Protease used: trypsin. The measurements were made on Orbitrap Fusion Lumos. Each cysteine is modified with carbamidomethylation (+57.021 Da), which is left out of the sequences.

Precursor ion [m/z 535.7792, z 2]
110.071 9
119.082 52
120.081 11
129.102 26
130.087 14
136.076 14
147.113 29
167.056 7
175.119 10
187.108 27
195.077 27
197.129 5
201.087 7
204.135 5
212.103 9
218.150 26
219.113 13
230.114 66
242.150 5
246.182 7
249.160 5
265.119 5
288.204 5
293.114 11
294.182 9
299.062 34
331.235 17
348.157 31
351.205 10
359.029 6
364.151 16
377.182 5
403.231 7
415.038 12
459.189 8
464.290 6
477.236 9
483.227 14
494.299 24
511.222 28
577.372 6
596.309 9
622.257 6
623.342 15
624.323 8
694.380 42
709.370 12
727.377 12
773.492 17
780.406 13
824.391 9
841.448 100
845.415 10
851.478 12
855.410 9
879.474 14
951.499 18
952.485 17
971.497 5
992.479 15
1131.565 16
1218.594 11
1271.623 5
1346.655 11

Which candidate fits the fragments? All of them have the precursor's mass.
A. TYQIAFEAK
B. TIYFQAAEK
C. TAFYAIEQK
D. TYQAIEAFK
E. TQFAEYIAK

E, that is, TQFAEYIAK. The counts of b and y ions that match are 3 for A, 1 for B, 2 for C, 3 for D and 9 for E.

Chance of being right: 99%
Annotation:
mz,ion
120.081,immonium F
129.102,y1-H2O
130.087,y1-NH3
136.076,immonium Y
147.113,y1
212.103,b2-H2O
218.150,y2
230.114,b2
331.235,y3
348.157,FAE internal
364.151,AEY internal
377.182,b3
477.236,AEYI internal
494.299,y4
511.222,FAEY internal
623.342,y5
694.380,y6
841.448,y7
951.499,y8-H2O
952.485,y8-NH3